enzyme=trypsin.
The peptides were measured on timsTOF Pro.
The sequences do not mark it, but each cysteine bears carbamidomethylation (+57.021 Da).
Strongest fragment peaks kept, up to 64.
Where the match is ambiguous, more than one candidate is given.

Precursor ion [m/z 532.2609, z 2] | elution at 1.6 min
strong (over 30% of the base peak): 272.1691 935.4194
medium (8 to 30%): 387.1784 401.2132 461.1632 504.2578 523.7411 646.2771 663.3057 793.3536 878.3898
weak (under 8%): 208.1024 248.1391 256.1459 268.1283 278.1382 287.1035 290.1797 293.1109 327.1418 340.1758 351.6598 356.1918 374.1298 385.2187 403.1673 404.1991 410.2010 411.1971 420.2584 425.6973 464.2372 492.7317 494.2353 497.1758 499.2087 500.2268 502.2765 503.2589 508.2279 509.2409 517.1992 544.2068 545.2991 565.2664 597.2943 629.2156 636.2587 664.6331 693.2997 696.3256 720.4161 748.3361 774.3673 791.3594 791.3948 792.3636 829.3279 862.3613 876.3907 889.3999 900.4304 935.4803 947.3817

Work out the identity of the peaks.
y2 at 272.1691, y6 at 791.3594, y7 at 878.3898, y8 at 935.4194, b4 at 401.2132, b6 at 663.3057, b7 at 792.3636, b8 at 889.3999, y4-NH3 at 499.2087, y6-H2O++ at 387.1784, b6-NH3 at 646.2771, precursor-NH3++ at 523.7411

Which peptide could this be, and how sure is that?
KGSQFDEPR, high

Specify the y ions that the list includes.
y2, y6, y7 and y8.

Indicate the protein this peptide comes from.
Complement factor H like 1 (A0A8C1M306, Cyprinus carpio), residues 547 to 555; number of other genes with the same peptide: 12.

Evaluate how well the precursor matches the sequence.
Theoretical m/z = 532.2620, thus error = -2.0 ppm.

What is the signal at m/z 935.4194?
The ion at m/z 935.4194 is y8, corresponding to the last 8 residues (GSQFDEPR), charge 1+.